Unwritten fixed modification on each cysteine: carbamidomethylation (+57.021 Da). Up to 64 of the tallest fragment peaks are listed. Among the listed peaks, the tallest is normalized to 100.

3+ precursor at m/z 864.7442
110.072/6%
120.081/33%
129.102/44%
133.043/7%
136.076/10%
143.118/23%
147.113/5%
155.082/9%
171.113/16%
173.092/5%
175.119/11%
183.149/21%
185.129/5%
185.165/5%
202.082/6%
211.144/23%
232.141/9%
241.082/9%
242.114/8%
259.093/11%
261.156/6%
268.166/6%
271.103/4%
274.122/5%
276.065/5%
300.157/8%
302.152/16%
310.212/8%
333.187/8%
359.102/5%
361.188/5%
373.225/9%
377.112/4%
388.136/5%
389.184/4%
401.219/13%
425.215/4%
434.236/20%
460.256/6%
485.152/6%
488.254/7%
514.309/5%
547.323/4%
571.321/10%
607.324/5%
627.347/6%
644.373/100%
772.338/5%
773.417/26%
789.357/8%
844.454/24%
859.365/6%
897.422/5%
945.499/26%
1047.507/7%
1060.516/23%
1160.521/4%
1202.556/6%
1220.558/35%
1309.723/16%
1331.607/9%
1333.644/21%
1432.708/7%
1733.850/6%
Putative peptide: GIEEEDVSPGFVLCDTAEPITTGR
How sure: confident, 99%
Mods: only the fixed ones
Formula: C110H174N28O42S
Mass error: +1.8 ppm
Share of listed intensity explained: 71%
Backbone bonds with an ion: 16 of 23
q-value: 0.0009
Ions assigned: 120.081 (immonium F); 133.043 (immonium C(cam)); 143.118 (a2); 155.082 (internal PG); 171.113 (b2); 173.092 (internal TA); 175.119 (y1); 183.149 (internal PI-CO); 211.144 (internal PI); 232.141 (y2); 241.082 (internal EE-H2O); 242.114 (internal SPG); 259.093 (internal EE); 274.122 (internal LC); 276.065 (internal CD); 300.157 (b3); 302.152 (internal PGF); 333.187 (y3); 359.102 (internal CDT-H2O); 377.112 (internal CDT); 388.136 (internal EEE); 389.184 (internal SPGF); 401.219 (internal PGFV); 434.236 (y4); 547.323 (y5); 627.347 (y6-NH3); 644.373 (y6); 772.338 (b7); 773.417 (y7); 844.454 (y8); 859.365 (b8); 945.499 (y9); 1160.521 (b11); 1202.556 (y11-H2O); 1220.558 (y11); 1333.644 (y12); 1432.708 (y13); 1733.850 (y16)

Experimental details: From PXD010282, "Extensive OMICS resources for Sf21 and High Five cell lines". Species listed for the study: Spodoptera frugiperda and Trichoplusia ni. Sample details: strain: Sf21; material: cells; extract: tryptic peptides, high pH reversed-phase prefractionated; method: MaxQuant Andromeda peak list, HCD FTMS. Digestion of the proteins employed trypsin. Note that fragments of known charge are reported as if singly charged.